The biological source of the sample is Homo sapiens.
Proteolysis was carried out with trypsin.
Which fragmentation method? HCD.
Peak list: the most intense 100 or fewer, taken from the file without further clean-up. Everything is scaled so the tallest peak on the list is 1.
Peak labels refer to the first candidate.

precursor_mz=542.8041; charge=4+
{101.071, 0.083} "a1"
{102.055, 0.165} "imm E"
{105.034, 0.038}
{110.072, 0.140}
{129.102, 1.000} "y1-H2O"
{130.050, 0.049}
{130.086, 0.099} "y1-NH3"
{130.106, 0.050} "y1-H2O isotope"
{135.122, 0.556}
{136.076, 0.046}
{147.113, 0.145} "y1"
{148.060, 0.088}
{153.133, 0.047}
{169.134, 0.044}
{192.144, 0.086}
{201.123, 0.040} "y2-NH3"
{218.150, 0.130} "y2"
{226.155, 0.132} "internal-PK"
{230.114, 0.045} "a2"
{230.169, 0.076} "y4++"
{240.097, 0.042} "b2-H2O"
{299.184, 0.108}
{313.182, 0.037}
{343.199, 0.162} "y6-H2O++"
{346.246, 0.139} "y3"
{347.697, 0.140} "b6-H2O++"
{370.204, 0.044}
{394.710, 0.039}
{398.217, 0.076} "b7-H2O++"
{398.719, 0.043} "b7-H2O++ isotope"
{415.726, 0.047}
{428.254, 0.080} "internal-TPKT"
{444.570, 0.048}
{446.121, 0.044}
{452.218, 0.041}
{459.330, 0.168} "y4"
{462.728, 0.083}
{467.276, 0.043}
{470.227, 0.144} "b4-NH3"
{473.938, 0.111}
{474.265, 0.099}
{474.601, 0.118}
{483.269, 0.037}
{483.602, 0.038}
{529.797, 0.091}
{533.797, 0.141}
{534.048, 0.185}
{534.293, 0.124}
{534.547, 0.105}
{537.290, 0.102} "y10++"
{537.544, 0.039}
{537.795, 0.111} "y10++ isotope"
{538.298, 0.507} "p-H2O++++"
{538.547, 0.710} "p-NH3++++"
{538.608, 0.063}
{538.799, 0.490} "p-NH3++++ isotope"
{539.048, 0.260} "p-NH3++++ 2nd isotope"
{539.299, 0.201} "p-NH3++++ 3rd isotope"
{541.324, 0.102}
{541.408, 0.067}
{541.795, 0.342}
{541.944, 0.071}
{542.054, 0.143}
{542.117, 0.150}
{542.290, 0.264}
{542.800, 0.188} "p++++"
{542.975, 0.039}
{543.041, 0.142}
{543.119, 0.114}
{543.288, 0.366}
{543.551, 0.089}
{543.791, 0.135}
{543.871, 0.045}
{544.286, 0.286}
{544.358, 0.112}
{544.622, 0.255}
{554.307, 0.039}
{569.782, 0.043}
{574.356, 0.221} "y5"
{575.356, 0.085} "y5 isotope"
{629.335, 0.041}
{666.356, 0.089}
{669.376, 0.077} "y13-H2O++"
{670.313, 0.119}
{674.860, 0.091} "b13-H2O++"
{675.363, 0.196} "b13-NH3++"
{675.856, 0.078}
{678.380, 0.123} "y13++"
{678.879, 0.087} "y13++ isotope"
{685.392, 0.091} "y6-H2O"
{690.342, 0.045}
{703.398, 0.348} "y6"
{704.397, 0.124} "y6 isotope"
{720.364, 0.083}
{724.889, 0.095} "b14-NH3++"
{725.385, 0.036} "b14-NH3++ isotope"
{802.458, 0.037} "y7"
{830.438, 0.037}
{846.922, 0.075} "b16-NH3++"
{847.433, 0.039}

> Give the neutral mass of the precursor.
2167.187 Da = 4 × (m/z − 1.00728).

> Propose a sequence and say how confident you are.
* QEKTPKTPKGPSSVEDIKAK (very high, 99%)

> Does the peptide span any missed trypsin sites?
The number of missed sites is 4: after K3, K6, K9 and K18.

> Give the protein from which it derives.
Nucleophosmin (NPM1, P06748), residues 231 to 250.

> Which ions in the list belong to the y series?
y1, y2, y3, y4, y5, y6, y7, y10 and y13.

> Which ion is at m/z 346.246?
The m/z 346.246 peak is y3, meaning the last 3 residues (KAK), charge 1+.